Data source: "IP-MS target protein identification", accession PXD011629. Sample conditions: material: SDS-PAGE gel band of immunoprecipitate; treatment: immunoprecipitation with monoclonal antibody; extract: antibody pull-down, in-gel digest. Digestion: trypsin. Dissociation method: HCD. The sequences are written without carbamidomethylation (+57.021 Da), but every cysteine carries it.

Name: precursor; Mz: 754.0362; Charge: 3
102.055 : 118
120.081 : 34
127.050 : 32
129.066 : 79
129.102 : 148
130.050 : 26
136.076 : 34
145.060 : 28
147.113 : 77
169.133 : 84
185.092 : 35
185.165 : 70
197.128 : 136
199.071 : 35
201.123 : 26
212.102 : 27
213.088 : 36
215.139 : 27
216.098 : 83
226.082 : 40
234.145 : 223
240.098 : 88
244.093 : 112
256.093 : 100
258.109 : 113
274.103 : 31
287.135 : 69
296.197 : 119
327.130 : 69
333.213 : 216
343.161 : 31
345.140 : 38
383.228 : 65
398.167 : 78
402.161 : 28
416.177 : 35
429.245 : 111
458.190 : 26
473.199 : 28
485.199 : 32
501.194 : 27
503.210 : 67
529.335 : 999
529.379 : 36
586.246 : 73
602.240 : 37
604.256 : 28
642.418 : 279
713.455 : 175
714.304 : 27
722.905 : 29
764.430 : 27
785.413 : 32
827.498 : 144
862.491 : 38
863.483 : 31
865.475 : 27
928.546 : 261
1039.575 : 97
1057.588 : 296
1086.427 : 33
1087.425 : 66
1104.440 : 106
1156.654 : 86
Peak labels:
* 147.11 = y1 +K
* 234.15 = y2 +S
* 333.21 = y3 +V
* 529.34 = y5 +PV
* 642.42 = y6 +L
* 713.46 = y7 +A
* 827.50 = y8 +N
* 928.55 = y9 +T
* 1057.59 = y10 +E
* 1156.65 = y11 +V
* 145.06 = b2 +GS
* 274.10 = b3 +E
* 402.16 = b4 +Q
* 503.21 = b5 +T
* 604.26 = b6 +T
* 1104.44 = b11
* 129.10 = y1-H2O
* 1039.58 = y10-H2O
* 127.05 = b2-H2O
* 256.09 = b3-H2O
* 485.20 = b5-H2O
* 586.25 = b6-H2O
* 714.30 = b8-H2O
* 1086.43 = b11-H2O
* 1087.43 = b11-NH3
* 129.07 = int(GA)
* 169.13 = int(PV-CO)
* 197.13 = int(PV)
* 216.10 = int(TN)
* 226.08 = int(EN-H2O)
* 240.10 = int(EQ-H2O)
* 244.09 = int(EN)
* 258.11 = int(EQ)
* 287.14 = int(TNA)
* 296.20 = int(PVV)
* 327.13 = int(SEQ-H2O)
* 343.16 = int(NEV)
* 345.14 = int(SEQ)
* 383.23 = int(PVVS)
* 416.18 = int(ETNA)
* 102.06 = imm. E
Assignment: GSEQTTGAENEVETNALPVVSK
Match confidence: 99%
Mods: none | Elemental formula: C93H154N26O39 | Intensity explained: 85% | Protein match: Claspin (CLSPN, Q9HAW4) | Organism: Homo sapiens | Measured neutral mass: 2259.087 Da | Order not fixed by the main ion series: G1-S2, G7-E11, P18-V19